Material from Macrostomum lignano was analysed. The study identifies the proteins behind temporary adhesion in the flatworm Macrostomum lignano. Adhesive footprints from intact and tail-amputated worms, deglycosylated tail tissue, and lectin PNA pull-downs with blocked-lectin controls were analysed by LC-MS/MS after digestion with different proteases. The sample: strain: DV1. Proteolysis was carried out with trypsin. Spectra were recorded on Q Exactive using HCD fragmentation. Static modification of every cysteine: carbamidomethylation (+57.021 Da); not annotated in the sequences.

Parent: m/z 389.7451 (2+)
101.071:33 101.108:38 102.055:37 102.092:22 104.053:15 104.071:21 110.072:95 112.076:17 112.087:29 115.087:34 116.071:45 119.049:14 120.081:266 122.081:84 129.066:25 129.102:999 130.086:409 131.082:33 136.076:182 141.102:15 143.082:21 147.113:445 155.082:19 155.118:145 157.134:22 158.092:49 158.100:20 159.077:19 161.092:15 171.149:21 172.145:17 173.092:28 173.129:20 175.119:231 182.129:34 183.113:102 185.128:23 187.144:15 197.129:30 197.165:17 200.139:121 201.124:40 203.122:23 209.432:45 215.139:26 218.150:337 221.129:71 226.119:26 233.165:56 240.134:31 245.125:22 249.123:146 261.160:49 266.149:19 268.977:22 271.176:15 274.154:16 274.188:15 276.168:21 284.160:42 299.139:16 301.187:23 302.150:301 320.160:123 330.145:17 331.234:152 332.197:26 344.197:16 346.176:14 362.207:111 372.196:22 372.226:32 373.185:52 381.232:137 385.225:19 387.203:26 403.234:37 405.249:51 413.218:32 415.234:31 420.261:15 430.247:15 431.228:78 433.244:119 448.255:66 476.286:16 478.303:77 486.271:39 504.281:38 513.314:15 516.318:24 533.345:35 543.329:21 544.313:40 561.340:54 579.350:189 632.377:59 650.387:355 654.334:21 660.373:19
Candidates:
#1 KATFLAK (near certain, 99%)
Modified residues: none | Formula: C37H63N9O9 | Calculated mass: 777.4749 Da | Error: +1.0 ppm | Intensity explained: 71% | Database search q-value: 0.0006
Marked peaks: a1 (101.11); immonium F (120.08); y1-H2O (129.10); y1-NH3 (130.09); y1 (147.11); internal AT-H2O (155.08); internal LA-CO (157.13); a2 (172.15); internal AT (173.09); b2-H2O (182.13); b2-NH3 (183.11); internal LA (185.13); b2 (200.14); y2-NH3 (201.12); y2 (218.15); internal TF-CO (221.13); internal FL-CO (233.17); internal TF (249.12); internal FL (261.16); b3-NH3 (284.16); b3 (301.19); internal ATF-H2O (302.15); internal ATF (320.16); y3 (331.23); internal FLA (332.20); internal TFL-H2O (344.20); internal TFL (362.21); parent-NH3^2 (381.23); a4 (420.26); b4-H2O (430.25); b4-NH3 (431.23); internal ATFL (433.24); b4 (448.26); y4 (478.30); a5 (533.35); b5-H2O (543.33); b5-NH3 (544.31); b5 (561.34); y5 (579.35); b6 (632.38); y6 (650.39)